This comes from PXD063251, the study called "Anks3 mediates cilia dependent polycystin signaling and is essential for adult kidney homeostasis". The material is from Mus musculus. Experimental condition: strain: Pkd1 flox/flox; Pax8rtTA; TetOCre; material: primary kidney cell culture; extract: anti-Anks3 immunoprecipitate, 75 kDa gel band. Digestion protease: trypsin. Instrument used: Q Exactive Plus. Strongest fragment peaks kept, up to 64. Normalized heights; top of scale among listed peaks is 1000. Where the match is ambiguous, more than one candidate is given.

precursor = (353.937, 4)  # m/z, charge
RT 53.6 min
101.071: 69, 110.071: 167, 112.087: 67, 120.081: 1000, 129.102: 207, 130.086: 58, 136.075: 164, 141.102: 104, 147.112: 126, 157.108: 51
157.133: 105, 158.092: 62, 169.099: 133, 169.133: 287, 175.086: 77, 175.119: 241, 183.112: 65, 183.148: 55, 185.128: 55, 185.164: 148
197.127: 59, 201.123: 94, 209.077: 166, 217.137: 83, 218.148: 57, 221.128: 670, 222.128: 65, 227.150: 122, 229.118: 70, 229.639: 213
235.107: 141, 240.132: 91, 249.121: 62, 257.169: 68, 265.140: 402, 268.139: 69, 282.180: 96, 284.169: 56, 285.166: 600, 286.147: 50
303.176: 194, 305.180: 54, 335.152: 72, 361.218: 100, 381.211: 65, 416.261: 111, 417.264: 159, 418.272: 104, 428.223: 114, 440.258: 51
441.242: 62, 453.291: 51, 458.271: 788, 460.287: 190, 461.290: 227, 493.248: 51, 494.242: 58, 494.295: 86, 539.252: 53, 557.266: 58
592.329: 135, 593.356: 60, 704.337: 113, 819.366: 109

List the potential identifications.
RQPVLDFESGHK 0.99

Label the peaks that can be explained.
101.071: imm. Q | 110.071: imm. H | 112.087: imm. R-NH3 | 120.081: imm. F | 129.102: y1-H2O | 130.086: y1-NH3 | 147.112: y1 | 257.169: a2 | 268.139: b2-NH3 | 284.169: y2 | 285.166: b2 | 428.223: y4 | 539.252: y5-H2O | 557.266: y5 | 704.337: y6 | 819.366: y7

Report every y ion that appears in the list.
y1, y2, y4, y5, y6 and y7.

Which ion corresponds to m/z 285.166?
The peak at m/z 285.166 is the ion b2, which here means the first 2 residues (RQ), charge 1+.

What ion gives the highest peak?
You are looking at imm. F at m/z 120.081, which corresponds to the immonium ion of phenylalanine.

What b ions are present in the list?
b2.